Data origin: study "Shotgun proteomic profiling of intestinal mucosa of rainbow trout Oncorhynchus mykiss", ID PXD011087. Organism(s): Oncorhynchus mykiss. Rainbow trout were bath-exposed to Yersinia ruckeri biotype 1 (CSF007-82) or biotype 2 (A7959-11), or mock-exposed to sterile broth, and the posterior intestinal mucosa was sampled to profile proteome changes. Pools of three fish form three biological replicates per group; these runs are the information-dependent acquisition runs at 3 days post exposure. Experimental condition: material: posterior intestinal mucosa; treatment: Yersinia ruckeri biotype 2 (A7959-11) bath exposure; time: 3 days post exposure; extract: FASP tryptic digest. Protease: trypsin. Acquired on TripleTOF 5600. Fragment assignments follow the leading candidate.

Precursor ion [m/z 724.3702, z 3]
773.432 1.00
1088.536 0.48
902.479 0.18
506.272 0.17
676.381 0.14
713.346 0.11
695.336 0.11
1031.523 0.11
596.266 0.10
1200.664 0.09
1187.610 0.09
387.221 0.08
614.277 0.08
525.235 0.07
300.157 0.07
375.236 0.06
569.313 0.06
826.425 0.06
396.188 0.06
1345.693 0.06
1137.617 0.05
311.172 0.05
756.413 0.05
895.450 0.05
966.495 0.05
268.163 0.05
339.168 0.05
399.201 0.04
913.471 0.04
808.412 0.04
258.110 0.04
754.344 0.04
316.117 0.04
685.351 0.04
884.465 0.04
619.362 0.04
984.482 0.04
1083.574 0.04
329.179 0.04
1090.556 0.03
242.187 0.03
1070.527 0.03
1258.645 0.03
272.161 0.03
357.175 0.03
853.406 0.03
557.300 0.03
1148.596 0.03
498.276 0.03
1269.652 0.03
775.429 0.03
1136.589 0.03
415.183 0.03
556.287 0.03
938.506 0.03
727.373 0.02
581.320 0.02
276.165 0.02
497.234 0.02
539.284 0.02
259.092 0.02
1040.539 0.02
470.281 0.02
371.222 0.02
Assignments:
- internal GEA, 258.110
- internal EE, 259.092
- internal PGI, 268.163
- internal LSA, 272.161
- y2, 276.165
- internal LGE, 300.157
- a4, 329.179
- b4-H2O, 339.168
- b4, 357.175
- y3, 375.236
- y7 2+, 387.221
- b5-H2O, 396.188
- internal VGEE, 415.183
- internal PGIMV, 498.276
- y4, 506.272
- b6-H2O, 525.235
- b7-H2O, 596.266
- b7, 614.277
- y5, 619.362
- y6, 676.381
- a8, 685.351
- b8-H2O, 695.336
- b8, 713.346
- y7-NH3, 756.413
- y7, 773.432
- b9-H2O, 808.412
- b9, 826.425
- y8-H2O, 884.465
- b10-H2O, 895.450
- y8, 902.479
- b10, 913.471
- b11-H2O, 966.495
- b11, 984.482
- y9, 1031.523
- y10-H2O, 1070.527
- b12, 1083.574
- y10, 1088.536
- y11, 1187.610
- y12, 1258.645
- b14, 1269.652
- y13, 1345.693
Possible sequences:
1. EGGLGEAVLSAVGEEPGIMVTR, very strong
PTMs: none
Molecular formula: C92H155N25O33S
Theoretical neutral mass: 2170.0940 Da
Mass error: -2.4 ppm
Share of listed intensity explained: 83%
Cleavages seen: 15 of 21
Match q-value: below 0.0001
Neutral mass: 2170.089 Da